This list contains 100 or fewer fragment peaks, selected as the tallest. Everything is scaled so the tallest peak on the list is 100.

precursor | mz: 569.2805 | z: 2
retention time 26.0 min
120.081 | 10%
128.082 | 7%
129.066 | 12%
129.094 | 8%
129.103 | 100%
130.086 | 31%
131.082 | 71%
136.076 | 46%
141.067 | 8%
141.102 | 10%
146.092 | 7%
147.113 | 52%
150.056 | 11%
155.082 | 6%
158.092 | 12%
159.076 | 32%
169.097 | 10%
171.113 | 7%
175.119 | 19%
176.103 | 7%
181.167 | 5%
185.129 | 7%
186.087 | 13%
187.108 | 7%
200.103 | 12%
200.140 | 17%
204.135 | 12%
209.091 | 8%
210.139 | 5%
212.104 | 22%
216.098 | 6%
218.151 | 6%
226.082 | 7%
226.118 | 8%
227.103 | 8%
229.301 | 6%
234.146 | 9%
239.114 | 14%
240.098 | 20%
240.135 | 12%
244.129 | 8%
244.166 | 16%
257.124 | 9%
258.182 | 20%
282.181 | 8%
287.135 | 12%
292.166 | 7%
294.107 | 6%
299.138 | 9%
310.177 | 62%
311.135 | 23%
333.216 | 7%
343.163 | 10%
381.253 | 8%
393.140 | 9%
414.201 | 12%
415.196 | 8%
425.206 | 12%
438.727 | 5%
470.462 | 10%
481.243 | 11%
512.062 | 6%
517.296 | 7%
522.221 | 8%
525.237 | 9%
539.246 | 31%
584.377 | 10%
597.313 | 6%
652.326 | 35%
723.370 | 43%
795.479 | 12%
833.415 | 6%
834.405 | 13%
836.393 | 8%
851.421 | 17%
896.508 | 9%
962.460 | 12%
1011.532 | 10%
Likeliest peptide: SAQQALNDYK, probability 99%
Mods: none; Molecular formula: C48H76N14O18; Calculated monoisotopic mass: 1136.5462 Da; Mass error: +0.2 ppm; Explained intensity: 57%; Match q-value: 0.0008; Observed mass: 1136.546 Da
Peak labels: 147.113 y1 +K, 310.177 y2 +Y, 425.206 y3 +D, 539.246 y4 +N, 652.326 y5 +L, 723.370 y6 +A, 851.421 y7 +Q, 159.076 b2 +SA, 287.135 b3 +Q, 415.196 b4 +Q, 129.103 y1-H2O, 130.086 y1-NH3, 292.166 y2-H2O, 522.221 y4-NH3, 833.415 y7-H2O, 834.405 y7-NH3, 962.460 y8-NH3, 481.243 y8-H2O^2, 141.067 b2-H2O, 131.082 a2, 185.129 internal AL, 200.103 internal AQ, 257.124 internal QQ, 343.163 internal LND, 393.140 internal NDY, 414.201 internal ALND, 136.076 immonium Y

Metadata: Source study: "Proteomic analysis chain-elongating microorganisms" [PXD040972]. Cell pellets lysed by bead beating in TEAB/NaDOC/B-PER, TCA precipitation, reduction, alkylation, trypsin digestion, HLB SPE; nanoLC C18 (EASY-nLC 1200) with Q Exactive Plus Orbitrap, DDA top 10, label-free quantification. Experimental condition: organism: Clostridium kluyveri-dominated enrichment culture; material: cell pellet; medium: mineral medium. Proteolysis: trypsin. Acquired with HCD fragmentation.